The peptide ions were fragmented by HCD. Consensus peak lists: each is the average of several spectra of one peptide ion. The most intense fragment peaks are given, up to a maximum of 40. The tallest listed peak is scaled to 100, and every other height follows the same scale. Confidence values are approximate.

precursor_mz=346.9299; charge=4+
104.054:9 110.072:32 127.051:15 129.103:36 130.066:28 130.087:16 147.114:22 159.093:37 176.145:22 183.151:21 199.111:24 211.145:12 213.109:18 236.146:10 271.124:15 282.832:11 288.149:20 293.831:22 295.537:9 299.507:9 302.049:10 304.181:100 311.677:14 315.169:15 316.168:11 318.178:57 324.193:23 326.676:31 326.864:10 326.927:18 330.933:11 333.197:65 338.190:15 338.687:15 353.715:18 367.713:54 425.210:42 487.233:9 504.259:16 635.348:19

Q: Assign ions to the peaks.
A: 147.114: y1, 333.197: y2, 504.259: y4, 288.149: b2, 425.210: b3, 213.109: b3²⁺, 635.348: b5, 318.178: b5²⁺, 367.713: b6²⁺, 129.103: y1-H2O, 130.087: y1-NH3, 316.168: y2-NH3, 487.233: y4-NH3, 271.124: b2-NH3, 330.933: precursor-CH4SO⁴⁺, 183.151: internal-PL-CO, 211.145: internal-PL, 104.054: Imm-M, 110.072: Imm-H, 159.093: Imm-W

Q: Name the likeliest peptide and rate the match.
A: MRHPLVM(+15.99)GNWK
ID confidence: almost certain, 99%